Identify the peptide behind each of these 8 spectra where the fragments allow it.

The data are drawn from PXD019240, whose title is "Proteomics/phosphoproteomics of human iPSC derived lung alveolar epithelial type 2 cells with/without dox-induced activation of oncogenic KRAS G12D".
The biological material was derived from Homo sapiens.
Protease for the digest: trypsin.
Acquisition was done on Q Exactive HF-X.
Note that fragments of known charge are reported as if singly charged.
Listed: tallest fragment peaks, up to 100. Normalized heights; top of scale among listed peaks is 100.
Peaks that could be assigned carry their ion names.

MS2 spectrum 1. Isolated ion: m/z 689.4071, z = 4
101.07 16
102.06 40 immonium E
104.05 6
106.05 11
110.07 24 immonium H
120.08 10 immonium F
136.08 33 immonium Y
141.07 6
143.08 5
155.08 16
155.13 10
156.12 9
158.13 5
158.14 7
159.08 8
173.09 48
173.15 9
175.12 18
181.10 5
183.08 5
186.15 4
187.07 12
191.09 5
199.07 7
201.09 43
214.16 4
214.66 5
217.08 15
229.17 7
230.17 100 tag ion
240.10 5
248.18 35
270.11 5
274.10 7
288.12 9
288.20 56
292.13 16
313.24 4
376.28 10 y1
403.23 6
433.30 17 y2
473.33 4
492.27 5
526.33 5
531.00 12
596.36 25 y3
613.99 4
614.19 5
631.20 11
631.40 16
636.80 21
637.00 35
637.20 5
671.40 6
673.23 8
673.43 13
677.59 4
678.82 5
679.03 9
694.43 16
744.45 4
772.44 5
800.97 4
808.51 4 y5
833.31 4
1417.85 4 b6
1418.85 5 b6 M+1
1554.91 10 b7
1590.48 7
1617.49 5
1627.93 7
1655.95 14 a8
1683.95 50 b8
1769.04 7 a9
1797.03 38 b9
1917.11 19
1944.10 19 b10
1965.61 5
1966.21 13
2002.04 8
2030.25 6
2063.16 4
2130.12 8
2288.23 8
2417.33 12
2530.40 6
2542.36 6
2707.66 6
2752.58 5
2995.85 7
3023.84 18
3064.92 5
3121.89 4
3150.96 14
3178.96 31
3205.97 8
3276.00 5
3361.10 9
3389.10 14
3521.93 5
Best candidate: [TMT6plex]-SC[Carbamidomethyl]K[TMT6plex]K[TMT6plex]PEHELFLVYGK[TMT6plex] picked at isotope +3, probability 0.99
Matched intensity: 32%
Cleavages seen: 8 of 14
Source protein: Prolow-density lipoprotein receptor-related protein 1 (LRP1, Q07954)
Stretches of unproven order: S1-E6, L11-V12

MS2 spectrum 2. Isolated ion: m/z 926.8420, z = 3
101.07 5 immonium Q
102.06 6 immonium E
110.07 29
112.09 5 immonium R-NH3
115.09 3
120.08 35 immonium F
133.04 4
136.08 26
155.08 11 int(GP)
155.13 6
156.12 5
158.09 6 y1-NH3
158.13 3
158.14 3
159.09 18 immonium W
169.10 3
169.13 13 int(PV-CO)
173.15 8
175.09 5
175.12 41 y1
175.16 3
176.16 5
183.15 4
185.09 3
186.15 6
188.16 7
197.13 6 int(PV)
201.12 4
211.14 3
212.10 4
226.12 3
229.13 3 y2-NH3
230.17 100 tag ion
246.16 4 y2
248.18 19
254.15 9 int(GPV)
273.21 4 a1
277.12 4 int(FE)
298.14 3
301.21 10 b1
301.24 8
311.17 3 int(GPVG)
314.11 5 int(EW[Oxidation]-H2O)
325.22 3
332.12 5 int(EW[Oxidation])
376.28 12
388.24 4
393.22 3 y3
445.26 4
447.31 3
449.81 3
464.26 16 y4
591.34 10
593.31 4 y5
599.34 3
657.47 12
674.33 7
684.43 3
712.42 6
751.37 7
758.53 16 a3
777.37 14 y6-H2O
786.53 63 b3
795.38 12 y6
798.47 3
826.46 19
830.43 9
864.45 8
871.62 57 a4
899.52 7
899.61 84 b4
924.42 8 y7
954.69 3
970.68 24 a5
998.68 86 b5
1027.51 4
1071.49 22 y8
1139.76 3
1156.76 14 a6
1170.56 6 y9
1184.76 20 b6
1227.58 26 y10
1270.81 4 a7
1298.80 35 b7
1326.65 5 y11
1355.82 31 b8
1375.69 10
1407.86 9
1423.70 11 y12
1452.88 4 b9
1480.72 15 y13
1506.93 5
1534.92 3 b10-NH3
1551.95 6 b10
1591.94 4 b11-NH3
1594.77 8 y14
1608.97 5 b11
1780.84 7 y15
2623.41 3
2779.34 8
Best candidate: [TMT6plex]-AK[TMT6plex]QIVWNGPVGVFEW[Oxidation]EAFAR, probability 0.90
Precursor mass error: -0.6 ppm
Matched intensity: 73%
Cleavages seen: 18 of 19
Source protein: Phosphoglycerate kinase 1 (PGK1, P00558)
Stretches of unproven order: K2-Q3

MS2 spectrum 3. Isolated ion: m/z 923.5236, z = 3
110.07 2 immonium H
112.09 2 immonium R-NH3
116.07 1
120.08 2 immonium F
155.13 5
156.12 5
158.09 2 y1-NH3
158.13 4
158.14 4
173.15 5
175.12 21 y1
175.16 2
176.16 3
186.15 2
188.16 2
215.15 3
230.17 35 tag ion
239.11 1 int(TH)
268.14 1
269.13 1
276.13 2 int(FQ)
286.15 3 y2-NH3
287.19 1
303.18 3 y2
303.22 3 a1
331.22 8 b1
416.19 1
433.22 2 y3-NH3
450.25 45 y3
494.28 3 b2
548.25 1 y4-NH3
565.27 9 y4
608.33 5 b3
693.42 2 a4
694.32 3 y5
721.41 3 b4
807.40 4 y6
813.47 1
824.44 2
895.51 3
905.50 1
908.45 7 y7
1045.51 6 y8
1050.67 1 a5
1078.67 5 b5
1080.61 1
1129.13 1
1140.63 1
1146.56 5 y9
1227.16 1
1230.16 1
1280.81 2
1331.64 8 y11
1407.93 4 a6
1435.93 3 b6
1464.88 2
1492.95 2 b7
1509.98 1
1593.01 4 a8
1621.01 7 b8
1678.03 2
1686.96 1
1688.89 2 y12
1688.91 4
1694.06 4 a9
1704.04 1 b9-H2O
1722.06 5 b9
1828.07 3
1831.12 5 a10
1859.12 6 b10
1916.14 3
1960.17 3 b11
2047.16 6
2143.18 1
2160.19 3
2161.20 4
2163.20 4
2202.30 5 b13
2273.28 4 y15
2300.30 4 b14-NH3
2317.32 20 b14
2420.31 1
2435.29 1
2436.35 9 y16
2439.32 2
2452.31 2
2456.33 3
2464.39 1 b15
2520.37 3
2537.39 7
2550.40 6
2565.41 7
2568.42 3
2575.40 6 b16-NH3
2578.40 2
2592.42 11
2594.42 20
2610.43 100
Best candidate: [TMT6plex]-TYNLK[TMT6plex]K[TMT6plex]GQTHTLEDFQR picked at isotope +2, probability 0.99
Matched intensity: 53%
Cleavages seen: 16 of 16
Source protein: 3-hydroxyacyl-CoA dehydrogenase type-2 (HSD17B10, Q99714)
Stretches of unproven order: none

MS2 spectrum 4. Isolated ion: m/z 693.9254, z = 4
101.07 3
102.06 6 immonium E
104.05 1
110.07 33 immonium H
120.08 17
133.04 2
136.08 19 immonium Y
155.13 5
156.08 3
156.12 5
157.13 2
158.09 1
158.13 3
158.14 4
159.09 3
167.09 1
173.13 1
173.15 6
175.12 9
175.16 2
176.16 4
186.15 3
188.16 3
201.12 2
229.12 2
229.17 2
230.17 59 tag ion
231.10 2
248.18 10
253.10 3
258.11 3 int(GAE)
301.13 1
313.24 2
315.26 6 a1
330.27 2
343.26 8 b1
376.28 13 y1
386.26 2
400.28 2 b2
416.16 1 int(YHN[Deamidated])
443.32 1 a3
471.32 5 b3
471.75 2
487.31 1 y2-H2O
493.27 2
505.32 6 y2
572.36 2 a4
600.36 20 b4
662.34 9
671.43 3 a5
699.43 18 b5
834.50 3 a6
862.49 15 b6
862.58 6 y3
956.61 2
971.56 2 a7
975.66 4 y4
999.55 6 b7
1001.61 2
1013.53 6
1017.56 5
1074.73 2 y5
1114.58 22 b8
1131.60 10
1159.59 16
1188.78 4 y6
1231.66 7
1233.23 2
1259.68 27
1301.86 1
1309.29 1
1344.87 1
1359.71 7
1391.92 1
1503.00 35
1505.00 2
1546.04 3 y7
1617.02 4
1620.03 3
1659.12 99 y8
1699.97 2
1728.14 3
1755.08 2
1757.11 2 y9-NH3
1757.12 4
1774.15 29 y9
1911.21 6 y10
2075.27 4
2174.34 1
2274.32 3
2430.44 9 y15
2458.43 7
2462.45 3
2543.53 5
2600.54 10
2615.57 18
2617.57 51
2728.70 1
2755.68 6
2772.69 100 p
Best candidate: [TMT6plex]-IGAEVYHN[Deamidated]LK[TMT6plex]NVIK[TMT6plex]EK[TMT6plex], probability 0.99
Precursor mass error: +0.2 ppm
Matched intensity: 58%
Cleavages seen: 15 of 15
Source protein: Alpha-enolase (ENO1, P06733)
Stretches of unproven order: none

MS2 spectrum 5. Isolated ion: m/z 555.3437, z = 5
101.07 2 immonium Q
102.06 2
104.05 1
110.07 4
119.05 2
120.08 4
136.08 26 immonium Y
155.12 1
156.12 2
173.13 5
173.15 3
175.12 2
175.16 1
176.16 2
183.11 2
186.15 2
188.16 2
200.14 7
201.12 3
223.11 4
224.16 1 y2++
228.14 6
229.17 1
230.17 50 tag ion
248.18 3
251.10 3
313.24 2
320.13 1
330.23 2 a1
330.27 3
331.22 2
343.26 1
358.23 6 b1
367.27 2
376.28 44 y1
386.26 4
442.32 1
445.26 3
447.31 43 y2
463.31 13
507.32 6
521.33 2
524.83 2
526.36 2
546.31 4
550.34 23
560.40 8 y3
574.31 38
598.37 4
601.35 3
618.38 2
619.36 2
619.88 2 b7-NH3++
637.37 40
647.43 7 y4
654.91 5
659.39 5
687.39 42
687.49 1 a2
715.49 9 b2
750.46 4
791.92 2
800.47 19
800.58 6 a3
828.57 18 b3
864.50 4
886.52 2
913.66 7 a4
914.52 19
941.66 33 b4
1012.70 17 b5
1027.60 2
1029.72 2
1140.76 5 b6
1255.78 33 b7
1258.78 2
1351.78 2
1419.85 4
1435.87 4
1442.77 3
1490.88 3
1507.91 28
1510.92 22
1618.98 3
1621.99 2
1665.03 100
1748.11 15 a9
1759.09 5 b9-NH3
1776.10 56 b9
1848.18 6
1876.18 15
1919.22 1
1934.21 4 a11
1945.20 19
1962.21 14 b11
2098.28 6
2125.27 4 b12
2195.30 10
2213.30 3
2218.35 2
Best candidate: [TMT6plex]-QK[TMT6plex]LIAQDYK[TMT6plex]VSYSLAK[TMT6plex] picked at isotope +1, probability 0.99
Matched intensity: 43%
Cleavages seen: 13 of 15
Source protein: Golgi apparatus protein 1 (GLG1, Q92896)
Stretches of unproven order: Y8-K9, V10-S11

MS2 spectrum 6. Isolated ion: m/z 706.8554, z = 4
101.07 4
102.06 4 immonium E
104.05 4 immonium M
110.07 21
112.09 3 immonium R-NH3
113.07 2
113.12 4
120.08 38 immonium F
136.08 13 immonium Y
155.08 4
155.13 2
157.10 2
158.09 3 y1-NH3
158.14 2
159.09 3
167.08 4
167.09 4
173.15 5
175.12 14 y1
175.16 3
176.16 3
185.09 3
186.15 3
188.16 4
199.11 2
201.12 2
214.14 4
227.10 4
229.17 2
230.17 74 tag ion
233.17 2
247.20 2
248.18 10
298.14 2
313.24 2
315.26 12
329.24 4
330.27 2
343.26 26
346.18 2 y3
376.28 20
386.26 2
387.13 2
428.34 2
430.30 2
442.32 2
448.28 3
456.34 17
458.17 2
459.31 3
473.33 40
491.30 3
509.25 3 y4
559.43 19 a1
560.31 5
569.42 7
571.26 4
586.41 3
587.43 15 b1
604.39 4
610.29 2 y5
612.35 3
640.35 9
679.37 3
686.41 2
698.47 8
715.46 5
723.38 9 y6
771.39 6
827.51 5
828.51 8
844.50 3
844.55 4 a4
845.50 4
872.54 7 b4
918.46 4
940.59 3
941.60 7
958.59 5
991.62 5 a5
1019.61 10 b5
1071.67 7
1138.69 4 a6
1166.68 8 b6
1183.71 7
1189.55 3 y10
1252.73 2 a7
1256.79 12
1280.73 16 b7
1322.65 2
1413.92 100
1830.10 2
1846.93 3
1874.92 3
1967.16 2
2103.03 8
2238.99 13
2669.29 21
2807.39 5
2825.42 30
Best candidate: [TMT6plex]-K[TMT6plex]PGMFFNPEESELDLTYGNR plus a sodium ion in place of a proton (+21.982 Da), site not determined, probability 0.75

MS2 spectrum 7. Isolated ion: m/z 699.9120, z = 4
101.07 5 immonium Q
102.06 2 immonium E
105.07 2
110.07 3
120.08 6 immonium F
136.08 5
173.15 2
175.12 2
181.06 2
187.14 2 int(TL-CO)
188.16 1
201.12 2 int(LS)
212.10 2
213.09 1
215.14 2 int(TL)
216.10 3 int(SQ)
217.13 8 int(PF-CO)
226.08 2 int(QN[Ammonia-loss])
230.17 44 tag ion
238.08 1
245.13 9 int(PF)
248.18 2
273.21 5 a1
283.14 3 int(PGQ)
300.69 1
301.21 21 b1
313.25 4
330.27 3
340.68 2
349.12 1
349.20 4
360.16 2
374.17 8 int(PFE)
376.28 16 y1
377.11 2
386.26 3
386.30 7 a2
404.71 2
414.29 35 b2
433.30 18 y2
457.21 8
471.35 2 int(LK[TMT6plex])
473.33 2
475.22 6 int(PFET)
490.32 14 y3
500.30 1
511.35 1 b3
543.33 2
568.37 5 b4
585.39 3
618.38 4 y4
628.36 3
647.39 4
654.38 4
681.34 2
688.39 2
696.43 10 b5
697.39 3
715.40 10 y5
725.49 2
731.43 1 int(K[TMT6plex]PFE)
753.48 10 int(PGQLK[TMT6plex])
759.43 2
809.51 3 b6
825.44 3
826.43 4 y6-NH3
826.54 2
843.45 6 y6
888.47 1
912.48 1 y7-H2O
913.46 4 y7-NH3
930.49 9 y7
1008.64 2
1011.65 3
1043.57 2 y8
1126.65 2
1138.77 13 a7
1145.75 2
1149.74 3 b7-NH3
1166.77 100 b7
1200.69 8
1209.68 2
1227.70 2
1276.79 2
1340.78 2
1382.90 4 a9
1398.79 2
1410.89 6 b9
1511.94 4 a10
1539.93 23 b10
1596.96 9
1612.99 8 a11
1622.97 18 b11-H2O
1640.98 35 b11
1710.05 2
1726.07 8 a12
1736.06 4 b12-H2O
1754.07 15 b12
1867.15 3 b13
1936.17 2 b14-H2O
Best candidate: [TMT6plex]-ALPGQLK[TMT6plex]PFETLLSQN[Ammonia-loss]QGGK[TMT6plex], probability 0.70

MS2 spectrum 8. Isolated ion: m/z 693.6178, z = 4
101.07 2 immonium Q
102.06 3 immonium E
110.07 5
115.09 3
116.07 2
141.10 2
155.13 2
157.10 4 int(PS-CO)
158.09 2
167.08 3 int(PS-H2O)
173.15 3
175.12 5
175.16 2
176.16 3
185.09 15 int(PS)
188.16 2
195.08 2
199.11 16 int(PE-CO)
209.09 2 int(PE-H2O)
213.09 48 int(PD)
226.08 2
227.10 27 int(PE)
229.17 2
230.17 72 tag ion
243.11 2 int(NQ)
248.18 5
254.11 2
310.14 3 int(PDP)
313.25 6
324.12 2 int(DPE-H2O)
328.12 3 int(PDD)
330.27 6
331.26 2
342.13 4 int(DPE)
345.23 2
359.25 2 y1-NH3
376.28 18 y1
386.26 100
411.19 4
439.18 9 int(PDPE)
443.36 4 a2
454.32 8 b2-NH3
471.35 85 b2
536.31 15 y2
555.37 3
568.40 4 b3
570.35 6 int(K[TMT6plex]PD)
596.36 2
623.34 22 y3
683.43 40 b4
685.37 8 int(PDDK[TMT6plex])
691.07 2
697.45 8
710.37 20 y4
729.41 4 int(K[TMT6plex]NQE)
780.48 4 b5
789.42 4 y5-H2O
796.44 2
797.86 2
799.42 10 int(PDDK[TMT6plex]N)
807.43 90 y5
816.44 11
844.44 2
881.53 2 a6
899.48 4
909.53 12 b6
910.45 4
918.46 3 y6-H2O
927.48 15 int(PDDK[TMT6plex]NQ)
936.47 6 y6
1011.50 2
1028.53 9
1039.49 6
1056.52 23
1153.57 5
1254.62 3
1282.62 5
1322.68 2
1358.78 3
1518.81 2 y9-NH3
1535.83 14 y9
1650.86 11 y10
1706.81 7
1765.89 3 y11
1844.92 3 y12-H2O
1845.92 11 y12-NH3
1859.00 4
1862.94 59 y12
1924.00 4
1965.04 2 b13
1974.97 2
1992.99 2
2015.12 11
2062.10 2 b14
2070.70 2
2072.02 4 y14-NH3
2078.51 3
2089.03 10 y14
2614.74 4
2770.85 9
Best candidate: LK[TMT6plex]PDPEPDDK[TMT6plex]NQEPSSC[Carbamidomethyl]K[TMT6plex], probability 0.99
Precursor mass error: +0.2 ppm
Matched intensity: 70%
Cleavages seen: 14 of 17
Source protein: PSME3-interacting protein (PSME3IP1, Q9GZU8)
Stretches of unproven order: L1-K2, K10-Q12